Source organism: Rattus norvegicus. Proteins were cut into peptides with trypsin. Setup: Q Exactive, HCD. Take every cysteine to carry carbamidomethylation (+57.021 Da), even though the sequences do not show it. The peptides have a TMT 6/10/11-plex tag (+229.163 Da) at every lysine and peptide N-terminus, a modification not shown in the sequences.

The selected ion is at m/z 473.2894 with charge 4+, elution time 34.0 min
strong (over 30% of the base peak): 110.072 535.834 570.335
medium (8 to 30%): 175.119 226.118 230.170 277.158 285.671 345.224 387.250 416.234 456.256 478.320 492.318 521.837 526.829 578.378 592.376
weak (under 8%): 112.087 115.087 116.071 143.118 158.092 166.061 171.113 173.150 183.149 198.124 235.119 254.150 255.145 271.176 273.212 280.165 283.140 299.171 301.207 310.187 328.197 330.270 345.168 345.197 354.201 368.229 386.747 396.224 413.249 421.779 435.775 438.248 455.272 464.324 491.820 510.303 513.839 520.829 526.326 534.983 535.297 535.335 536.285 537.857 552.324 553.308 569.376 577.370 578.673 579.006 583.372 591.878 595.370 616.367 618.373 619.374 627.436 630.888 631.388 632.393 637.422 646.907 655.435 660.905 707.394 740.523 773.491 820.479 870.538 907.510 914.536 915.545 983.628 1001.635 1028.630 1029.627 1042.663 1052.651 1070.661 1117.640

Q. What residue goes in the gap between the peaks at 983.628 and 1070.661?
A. Peak-to-peak difference 87.033; matches serine (S), residue mass 87.032.

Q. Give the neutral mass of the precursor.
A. 1889.128 Da, which is the difference m/z − 1.00728 multiplied by 4.

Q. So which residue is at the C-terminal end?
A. R, arginine.

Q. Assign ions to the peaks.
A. 175.12 is y1 +R, 345.22 is y3 +GI, 570.34 is y5 +PQ, 285.67 is y5++, 707.39 is y6 +H, 354.20 is y6++, 820.48 is y7 +I, 907.51 is y8 +S, 1117.64 is y10 +PL, 280.17 is y10++++, 301.21 is b1 +A, 416.23 is b2 +D, 773.49 is b3 +K, 387.25 is b3++, 870.54 is b4 +P, 435.78 is b4++, 983.63 is b5 +L, 492.32 is b5++, 1070.66 is b6 +S, 535.83 is b6++, 592.38 is b7++ +I, 660.91 is b8++ +H, 534.98 is b11+++ +PQG, 158.09 is y1-NH3, 271.18 is y2-NH3, 328.20 is y3-NH3, 455.27 is y4-H2O, 456.26 is y4-NH3, 553.31 is y5-NH3, 277.16 is y5-NH3++, 1052.65 is b6-H2O, 526.83 is b6-H2O++, 583.37 is b7-H2O++, 273.21 is a1, 1042.66 is a6, 143.12 is int GI-CO, 171.11 is int GI, 198.12 is int PQ-CO, 226.12 is int PQ, 235.12 is int HP, 283.14 is int PQG, 299.17 is int QGI, 396.22 is int PQGI, 655.44 is int KPLS, 110.07 is Imm-H, 112.09 is Imm-R-NH3, 230.17 is whole tag

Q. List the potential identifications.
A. ADKPLSIHPQGIR
P(correct): 99%
Alternative assignments: nothing close